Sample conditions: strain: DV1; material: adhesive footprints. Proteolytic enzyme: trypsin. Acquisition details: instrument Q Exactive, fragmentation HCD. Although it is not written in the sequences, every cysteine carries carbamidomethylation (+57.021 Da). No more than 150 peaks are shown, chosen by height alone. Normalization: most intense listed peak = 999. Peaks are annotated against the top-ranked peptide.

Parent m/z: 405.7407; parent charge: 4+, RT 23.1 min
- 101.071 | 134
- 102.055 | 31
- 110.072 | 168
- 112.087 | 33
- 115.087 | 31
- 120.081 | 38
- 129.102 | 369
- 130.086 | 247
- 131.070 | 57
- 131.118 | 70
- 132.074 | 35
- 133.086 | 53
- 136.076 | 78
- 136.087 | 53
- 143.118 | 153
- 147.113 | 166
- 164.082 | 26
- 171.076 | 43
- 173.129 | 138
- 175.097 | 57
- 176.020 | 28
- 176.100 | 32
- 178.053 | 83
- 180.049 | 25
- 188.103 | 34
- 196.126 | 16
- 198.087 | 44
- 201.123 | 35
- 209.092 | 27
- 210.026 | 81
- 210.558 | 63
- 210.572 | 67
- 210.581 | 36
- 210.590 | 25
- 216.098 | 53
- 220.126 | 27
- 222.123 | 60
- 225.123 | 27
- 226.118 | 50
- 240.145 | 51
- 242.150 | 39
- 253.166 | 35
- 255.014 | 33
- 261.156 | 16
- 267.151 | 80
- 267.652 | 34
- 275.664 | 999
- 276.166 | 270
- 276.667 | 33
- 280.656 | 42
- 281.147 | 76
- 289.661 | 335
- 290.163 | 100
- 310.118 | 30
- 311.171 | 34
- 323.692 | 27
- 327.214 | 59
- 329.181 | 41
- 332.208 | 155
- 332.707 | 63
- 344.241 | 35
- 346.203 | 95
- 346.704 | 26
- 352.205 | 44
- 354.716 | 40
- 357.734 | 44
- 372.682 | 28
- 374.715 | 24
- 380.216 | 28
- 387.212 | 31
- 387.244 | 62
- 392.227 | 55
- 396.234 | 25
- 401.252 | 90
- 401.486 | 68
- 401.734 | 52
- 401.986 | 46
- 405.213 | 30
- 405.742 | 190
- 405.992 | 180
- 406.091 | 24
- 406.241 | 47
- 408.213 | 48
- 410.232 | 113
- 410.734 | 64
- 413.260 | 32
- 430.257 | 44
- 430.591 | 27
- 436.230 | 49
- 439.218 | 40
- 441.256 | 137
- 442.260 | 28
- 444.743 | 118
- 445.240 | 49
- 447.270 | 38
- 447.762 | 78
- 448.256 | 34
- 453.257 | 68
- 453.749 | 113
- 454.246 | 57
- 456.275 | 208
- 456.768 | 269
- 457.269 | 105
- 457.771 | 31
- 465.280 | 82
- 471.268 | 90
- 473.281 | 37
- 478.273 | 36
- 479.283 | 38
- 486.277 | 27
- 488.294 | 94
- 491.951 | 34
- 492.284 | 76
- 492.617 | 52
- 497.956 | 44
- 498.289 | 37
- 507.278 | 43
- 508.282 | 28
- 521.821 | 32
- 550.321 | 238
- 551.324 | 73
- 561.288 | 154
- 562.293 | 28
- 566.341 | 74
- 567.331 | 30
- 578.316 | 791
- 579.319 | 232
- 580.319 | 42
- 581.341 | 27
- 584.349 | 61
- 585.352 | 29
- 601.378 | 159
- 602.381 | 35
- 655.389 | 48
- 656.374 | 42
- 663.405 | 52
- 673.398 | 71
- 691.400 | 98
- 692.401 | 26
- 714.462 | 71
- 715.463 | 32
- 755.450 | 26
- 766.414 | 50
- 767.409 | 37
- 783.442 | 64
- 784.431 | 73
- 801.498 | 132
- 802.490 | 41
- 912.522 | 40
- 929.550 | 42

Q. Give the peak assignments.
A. 147.113 (y1 +K) | 261.156 (y2 +N) | 488.294 (y4 +RA) | 601.378 (y5 +I) | 714.462 (y6 +I) | 357.734 (y6²⁺) | 801.498 (y7 +S) | 401.252 (y7²⁺) | 929.550 (y8 +Q) | 465.280 (y8²⁺) | 521.821 (y9²⁺ +I) | 327.214 (b3 +AVR) | 441.256 (b4 +N) | 578.316 (b5 +H) | 289.661 (b5²⁺) | 691.400 (b6 +I) | 346.203 (b6²⁺) | 410.232 (b7²⁺ +Q) | 453.749 (b8²⁺ +S) | 430.257 (b11³⁺ +IIR) | 491.951 (b13³⁺ +AN) | 129.102 (y1-H2O) | 130.086 (y1-NH3) | 471.268 (y4-NH3) | 584.349 (y5-NH3) | 912.522 (y8-NH3) | 456.275 (y8-H2O²⁺) | 456.768 (y8-NH3²⁺) | 581.341 (y10-H2O²⁺) | 561.288 (b5-NH3) | 280.656 (b5-H2O²⁺) | 281.147 (b5-NH3²⁺) | 444.743 (b8-H2O²⁺) | 143.118 (a2) | 413.260 (a4) | 550.321 (a5) | 663.405 (a6) | 401.486 (precursor-NH3⁴⁺) | 405.742 (precursor⁴⁺) | 173.129 (internal SI-CO) | 188.103 (internal QS-CO) | 198.087 (internal QS-H2O) | 201.123 (internal SI) | 216.098 (internal QS) | 242.150 (internal IQ) | 311.171 (internal IQS-H2O) | 329.181 (internal IQS) | 408.213 (internal RNH) | 507.278 (internal VRNH) | 101.071 (imm. Q) | 110.072 (imm. H) | 112.087 (imm. R-NH3) | 290.163 (b5²⁺ M+1) | 346.704 (b6²⁺ M+1) | 401.734 (precursor-NH3⁴⁺ M+1) | 401.986 (precursor-NH3⁴⁺ M+2) | 405.992 (precursor⁴⁺ M+1) | 406.241 (precursor⁴⁺ M+2) | 410.734 (b7²⁺ M+1) | 430.591 (b11³⁺ M+1) | 442.260 (b4 M+1) | 445.240 (b8-H2O²⁺ M+1) | 457.269 (y8-NH3²⁺ M+1) | 457.771 (y8-NH3²⁺ M+2) | 508.282 (internal VRNH M+1) | 551.324 (a5 M+1) | 562.293 (b5-NH3 M+1) | 579.319 (b5 M+1) | 580.319 (b5 M+2) | 585.352 (y5-NH3 M+1) | 602.381 (y5 M+1) | 692.401 (b6 M+1) | 715.463 (y6 M+1)

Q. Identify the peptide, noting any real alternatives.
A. AVRNHIQSIIRANK
Probability correct: 0.99

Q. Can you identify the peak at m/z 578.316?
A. That's b5 at m/z 578.316, in other words the first 5 residues (AVRNH), charge 1+.

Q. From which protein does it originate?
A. VWFA domain-containing protein (A0A1I8J3N9), residues 7 to 20; it is shared, with other genes numbering 9.

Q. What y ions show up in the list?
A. y1, y2, y4, y5, y6, y7, y8 and y9.

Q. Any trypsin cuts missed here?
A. Yes, 2; the enzyme did not cut after R3 and R11.